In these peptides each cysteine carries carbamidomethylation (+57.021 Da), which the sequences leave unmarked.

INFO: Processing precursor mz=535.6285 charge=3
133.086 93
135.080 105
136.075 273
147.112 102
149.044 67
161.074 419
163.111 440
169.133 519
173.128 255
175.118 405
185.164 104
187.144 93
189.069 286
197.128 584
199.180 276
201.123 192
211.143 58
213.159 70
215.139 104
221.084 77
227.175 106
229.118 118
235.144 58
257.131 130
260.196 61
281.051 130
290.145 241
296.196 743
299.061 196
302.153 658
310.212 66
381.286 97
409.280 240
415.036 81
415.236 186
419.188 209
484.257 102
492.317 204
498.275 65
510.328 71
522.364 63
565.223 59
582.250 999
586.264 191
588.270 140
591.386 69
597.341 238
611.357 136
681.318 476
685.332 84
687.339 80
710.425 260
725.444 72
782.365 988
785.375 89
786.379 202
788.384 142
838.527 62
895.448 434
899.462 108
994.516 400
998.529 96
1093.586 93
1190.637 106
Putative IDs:
1. GMIIPVVITVYEDR - leaning
2. GMLIPVVITVYEDR - doubtful
Fragment annotation under the best match: y4 582.25, y6 782.37, PVV internal 296.20, b3 302.15, PV internal 197.13, PV-CO internal 169.13, y5 681.32, y7 895.45, a2 161.07, y1 175.12, y8 994.52, b2 189.07, II-CO internal 199.18, Imm-Y 136.08, b7 710.43, TV-CO internal 173.13, y2 290.15, IPVV internal 409.28, y3 419.19, TV internal 201.12, b4 415.24, b6 611.36, II internal 227.18, y10 1190.64, IT internal 215.14, VI-CO internal 185.16, IT-CO internal 187.14, y9 1093.59, PVVIT internal 510.33, VI internal 213.16, IPV internal 310.21, y4-NH3 565.22, IP internal 211.14

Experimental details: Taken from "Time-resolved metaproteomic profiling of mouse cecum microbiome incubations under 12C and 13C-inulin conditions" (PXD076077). The enzyme used for digestion was trypsin. Which instrument and fragmentation? Orbitrap Fusion and HCD.